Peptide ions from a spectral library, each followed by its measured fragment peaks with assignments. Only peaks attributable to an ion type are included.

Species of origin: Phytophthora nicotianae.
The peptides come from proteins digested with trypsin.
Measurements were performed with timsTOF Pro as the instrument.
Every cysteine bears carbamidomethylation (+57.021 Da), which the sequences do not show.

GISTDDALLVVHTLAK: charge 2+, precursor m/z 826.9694
432.287 17 y4
569.343 65 y5
571.240 15 b6-H2O
632.289 19 a7
642.277 62 b7-H2O
660.287 30 b7
668.411 121 y6
732.907 19 y14-H2O^2
755.360 16 b8-H2O
767.480 117 y7
773.371 43 b8
862.557 15 y8-H2O
868.442 16 b9-H2O
880.567 178 y8
886.457 30 b9
993.641 82 y9
1064.688 24 y10
1179.716 55 y11
1294.740 48 y12
1395.793 69 y13
1435.778 13 b14
1652.924 999 prec
Confidence: 99%

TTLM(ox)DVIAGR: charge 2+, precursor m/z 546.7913
298.180 44 b3-H2O
303.176 79 y3
416.266 196 y4
514.795 60 prec-CH4SO^2
515.325 147 y5
537.791 67 prec-H2O^2
560.245 41 b5-H2O
578.251 55 b5
612.342 25 y6-H2O
630.361 623 y6
659.306 30 b6-H2O
713.396 421 y7-CH4SO
777.394 999 y7
797.442 27 b8-CH4SO
826.480 313 y8-CH4SO
890.483 851 y8
991.531 104 y9
Confidence: 99%

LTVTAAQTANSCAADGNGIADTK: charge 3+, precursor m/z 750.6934
434.225 244 y4
468.282 119 b5-H2O
486.289 141 b5
539.323 116 b6-H2O
547.312 109 y5
557.326 182 b6
604.333 264 y6
640.284 121 y13^2
667.378 161 b7-H2O
685.386 135 b7
718.374 249 y7
768.424 124 b8-H2O
775.393 787 y8
786.434 284 b8
839.458 293 b9-H2O
890.423 918 y9
953.501 93 b10-H2O
961.455 999 y10
971.503 125 b10
1032.495 778 y11
1040.522 168 b11-H2O
1058.544 150 b11
1192.535 363 y12
1565.686 197 y16
1675.719 123 y17-H2O
1936.850 91 y20
Confidence: 99%